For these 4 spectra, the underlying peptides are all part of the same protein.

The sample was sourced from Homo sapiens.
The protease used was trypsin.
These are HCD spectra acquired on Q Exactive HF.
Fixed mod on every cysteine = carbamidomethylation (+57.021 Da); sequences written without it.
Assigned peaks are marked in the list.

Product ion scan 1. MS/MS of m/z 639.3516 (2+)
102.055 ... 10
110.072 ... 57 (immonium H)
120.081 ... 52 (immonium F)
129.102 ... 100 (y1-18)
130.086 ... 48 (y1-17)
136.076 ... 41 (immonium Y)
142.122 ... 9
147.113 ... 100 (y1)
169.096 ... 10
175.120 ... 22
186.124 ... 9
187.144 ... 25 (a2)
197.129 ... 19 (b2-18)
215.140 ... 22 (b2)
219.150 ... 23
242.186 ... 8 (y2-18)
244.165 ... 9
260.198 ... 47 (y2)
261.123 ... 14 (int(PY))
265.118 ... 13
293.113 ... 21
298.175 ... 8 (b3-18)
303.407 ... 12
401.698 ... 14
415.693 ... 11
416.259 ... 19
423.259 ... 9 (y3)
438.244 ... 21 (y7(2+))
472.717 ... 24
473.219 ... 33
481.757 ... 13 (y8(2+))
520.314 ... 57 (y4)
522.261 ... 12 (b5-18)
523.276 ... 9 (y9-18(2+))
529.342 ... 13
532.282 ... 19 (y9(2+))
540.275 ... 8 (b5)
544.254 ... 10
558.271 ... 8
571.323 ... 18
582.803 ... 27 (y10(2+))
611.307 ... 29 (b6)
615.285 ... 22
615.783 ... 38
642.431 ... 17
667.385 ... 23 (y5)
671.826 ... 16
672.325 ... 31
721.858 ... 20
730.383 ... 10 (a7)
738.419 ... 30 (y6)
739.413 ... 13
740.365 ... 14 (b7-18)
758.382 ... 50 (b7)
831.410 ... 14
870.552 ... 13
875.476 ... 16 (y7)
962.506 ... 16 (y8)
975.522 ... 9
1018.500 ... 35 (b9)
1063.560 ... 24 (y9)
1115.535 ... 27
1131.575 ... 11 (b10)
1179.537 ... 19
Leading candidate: LTTSHAFPYIK
ID confidence: 99%
Other contenders: nothing close

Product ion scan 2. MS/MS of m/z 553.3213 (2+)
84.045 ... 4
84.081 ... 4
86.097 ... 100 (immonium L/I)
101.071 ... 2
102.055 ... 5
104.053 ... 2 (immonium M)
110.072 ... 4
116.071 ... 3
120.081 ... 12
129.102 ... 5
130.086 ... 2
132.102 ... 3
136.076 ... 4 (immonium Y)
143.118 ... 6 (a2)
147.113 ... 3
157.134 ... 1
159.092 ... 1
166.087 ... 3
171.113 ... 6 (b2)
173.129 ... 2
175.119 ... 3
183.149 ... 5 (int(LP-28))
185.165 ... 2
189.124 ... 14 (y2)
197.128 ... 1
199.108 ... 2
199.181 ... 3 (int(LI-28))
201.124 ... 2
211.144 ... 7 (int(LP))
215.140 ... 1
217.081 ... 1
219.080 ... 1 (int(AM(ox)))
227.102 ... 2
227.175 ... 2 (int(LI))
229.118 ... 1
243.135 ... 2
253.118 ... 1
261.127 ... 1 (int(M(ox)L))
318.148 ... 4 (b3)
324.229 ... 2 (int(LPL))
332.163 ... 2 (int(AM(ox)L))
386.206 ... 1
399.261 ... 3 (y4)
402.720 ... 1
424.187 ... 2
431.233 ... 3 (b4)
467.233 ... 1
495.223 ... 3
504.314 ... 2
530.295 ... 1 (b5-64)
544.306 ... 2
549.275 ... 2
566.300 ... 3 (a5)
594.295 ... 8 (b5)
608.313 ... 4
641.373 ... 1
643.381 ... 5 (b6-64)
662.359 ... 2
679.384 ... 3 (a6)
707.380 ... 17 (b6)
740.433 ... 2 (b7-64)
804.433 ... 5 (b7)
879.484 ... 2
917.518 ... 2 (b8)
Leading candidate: VAM(ox)LYLPLIG
ID confidence: 99%
Other contenders: nothing close

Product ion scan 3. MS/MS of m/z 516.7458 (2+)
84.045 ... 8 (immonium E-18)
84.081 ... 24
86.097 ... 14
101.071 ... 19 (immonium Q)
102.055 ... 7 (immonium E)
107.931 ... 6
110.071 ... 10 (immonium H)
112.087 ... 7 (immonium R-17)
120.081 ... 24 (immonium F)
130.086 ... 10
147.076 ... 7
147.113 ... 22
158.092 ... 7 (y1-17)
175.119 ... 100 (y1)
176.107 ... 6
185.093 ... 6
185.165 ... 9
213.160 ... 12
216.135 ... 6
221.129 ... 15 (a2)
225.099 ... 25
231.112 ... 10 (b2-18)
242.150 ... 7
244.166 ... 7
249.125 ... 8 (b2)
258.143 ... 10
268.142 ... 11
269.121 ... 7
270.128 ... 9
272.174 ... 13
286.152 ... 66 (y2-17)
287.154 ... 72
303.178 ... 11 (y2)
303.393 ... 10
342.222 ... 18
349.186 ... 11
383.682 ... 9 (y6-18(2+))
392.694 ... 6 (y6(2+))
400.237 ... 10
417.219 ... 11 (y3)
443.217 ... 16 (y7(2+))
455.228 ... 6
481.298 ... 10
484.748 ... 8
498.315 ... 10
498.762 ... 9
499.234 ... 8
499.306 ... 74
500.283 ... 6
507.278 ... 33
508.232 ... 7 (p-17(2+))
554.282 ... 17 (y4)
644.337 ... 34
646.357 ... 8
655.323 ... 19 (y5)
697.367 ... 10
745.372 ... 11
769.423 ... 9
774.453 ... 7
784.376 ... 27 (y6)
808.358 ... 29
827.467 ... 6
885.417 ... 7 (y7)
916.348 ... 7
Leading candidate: FTETHNQR
ID confidence: 99%
Other contenders: nothing close

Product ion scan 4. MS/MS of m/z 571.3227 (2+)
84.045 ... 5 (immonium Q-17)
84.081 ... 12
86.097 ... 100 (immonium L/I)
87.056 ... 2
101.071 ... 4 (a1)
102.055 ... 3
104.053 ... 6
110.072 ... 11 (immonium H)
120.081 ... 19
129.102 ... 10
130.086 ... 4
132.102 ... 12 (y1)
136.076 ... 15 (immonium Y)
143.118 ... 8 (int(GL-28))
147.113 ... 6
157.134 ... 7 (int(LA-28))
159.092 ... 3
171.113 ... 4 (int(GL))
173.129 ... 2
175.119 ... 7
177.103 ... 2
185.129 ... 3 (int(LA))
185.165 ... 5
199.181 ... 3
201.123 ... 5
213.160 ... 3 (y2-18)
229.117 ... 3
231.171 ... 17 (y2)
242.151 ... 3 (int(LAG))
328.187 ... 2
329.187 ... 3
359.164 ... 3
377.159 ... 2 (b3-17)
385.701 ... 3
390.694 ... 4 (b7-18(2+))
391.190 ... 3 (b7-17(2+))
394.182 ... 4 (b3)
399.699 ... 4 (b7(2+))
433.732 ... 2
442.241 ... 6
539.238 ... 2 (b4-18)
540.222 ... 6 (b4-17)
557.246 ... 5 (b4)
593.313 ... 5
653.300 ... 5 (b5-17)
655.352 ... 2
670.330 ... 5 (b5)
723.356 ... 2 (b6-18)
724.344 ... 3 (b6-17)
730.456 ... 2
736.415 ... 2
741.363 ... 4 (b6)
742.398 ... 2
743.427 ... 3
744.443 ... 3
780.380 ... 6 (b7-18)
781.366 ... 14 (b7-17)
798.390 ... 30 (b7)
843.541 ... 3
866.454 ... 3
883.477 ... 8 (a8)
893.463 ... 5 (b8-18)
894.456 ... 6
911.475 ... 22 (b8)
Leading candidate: QQHYLAGLVL
ID confidence: 99%
Other contenders: nothing close

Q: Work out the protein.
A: Dedicator of cytokinesis protein 7 (DOCK7, Q96N67).